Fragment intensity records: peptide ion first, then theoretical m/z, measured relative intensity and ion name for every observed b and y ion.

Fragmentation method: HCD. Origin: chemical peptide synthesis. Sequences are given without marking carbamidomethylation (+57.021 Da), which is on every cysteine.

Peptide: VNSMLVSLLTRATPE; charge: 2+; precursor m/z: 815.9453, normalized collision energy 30
148.060 <12> (y1)
214.119 <12> (b2)
245.113 <100> (y2)
301.151 <23> (b3)
346.161 <6> (y3)
545.275 <13> (b5)
573.299 <8> (y5)
674.347 <14> (y6)
787.431 <22> (y7)
900.515 <7> (y8)
987.547 <59> (y9)
1086.615 <43> (y10)
1199.699 <21> (y11)
1386.777 <36> (b13)
1417.772 <12> (y13)

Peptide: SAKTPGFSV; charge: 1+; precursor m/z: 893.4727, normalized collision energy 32
205.118 <4> (y2)
287.171 <8> (b3)
352.187 <6> (y3)
388.219 <26> (b4)
409.208 <2> (y4)
485.272 <1> (b5)
506.261 <100> (y5)
542.293 <1> (b6)
607.309 <16> (y6)
689.362 <5> (b7)
735.404 <4> (y7)
776.394 <2> (b8)

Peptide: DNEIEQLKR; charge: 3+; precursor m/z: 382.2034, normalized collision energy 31
175.119 <78> (y1)
208.653 <7> (y3++)
230.077 <22> (b2)
272.682 <9> (y4++)
303.214 <52> (y2)
337.203 <67> (y5++)
393.745 <28> (y6++)
416.298 <67> (y3)
458.267 <4> (y7++)
544.357 <65> (y4)
673.399 <100> (y5)
786.483 <7> (y6)

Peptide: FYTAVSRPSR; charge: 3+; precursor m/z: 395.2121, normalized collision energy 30
175.119 <10> (y1)
301.672 <2> (y5++)
311.139 <2> (b2)
351.206 <4> (y6++)
359.204 <7> (y3)
386.725 <14> (y7++)
437.249 <100> (y8++)
518.780 <46> (y9++)
602.337 <2> (y5)

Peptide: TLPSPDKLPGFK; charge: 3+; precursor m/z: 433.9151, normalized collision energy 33
147.113 <13> (y1)
215.139 <20> (b2)
224.631 <4> (y4++)
294.181 <8> (y2)
345.221 <2> (y6++)
351.203 <8> (y3)
402.734 <3> (y7++)
448.255 <100> (y4)
451.261 <68> (y8++)
494.777 <29> (y9++)
543.303 <13> (y10++)
561.340 <15> (y5)
689.434 <16> (y6)
804.461 <18> (y7)
901.514 <41> (y8)
988.546 <11> (y9)